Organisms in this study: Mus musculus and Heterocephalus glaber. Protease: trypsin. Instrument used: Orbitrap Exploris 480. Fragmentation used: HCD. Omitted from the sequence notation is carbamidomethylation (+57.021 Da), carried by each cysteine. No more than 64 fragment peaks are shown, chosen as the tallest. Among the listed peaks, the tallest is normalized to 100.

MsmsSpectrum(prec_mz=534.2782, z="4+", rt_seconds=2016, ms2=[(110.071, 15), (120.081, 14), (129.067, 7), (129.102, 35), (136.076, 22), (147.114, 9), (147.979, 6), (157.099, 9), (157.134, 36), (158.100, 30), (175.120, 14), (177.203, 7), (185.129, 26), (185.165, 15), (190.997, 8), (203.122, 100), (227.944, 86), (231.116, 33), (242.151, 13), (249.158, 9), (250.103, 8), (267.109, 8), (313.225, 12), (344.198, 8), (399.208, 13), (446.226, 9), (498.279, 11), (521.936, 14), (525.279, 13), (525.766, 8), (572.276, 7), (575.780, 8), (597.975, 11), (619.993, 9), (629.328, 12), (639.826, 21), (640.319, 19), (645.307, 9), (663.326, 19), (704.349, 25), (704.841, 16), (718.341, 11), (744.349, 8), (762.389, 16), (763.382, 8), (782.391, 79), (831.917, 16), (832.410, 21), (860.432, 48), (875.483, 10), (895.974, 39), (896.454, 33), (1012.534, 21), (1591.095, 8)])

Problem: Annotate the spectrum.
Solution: immonium H = 110.071, int AG = 129.067, y1-H2O = 129.102, y1 = 147.114, int GV = 157.099, int LA-CO = 157.134, int LA = 185.129, a2 = 203.122, b2 = 231.116, int LAG = 242.151, int EH = 267.109, b3 = 344.198, y13+++ = 521.936, y10++ = 639.826, y5-H2O = 645.307, y5 = 663.326, y11++ = 704.349, y6 = 762.389, y13++ = 782.391, y14++ = 831.917, y15++ = 860.432, y7 = 875.483, y8 = 1012.534

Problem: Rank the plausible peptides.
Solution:
1. MVLAGVGVEHEHLVECARK (very strong)

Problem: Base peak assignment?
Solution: Peak at m/z 203.122, assigned a2: the first 2 residues (MV), charge 1+, minus CO.

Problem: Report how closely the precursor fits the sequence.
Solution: Taking 534.2779 as the calculated m/z, the error equals +0.6 ppm.

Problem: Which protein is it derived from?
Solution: Mitochondrial-processing peptidase subunit alpha (Pmpca, Q9DC61, Mus musculus), residues 250 to 268.